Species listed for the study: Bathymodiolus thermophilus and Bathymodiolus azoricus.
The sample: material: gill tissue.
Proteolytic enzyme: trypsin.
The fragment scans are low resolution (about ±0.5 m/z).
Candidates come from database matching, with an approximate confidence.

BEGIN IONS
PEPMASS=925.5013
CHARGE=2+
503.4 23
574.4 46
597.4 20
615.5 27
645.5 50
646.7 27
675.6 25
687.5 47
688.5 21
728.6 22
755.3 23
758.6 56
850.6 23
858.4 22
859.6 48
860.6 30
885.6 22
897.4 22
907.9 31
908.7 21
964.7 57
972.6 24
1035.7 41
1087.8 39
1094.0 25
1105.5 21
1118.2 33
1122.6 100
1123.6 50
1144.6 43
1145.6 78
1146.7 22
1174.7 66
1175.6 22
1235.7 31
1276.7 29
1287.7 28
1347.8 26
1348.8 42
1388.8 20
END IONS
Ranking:
  STEIAILSANYIANELK, secure
Theoretical neutral mass: 1848.9833 Da | Bonds covered: 9 of 16 | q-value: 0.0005 | Stretches of unproven order: S1-A5, N14-K17
Assigned peaks:
mz,ion
503.4,y_4
574.4,y_5
597.4,b_6-H2O
615.5,b_6
687.5,y_6
688.5,y_6+i
728.6,b_7
850.6,y_7
964.7,y_8
972.6,a_10
1035.7,y_9
1122.6,y_10
1123.6,y_10+i
1235.7,y_11
1276.7,b_12
1347.8,b_13
1348.8,y_12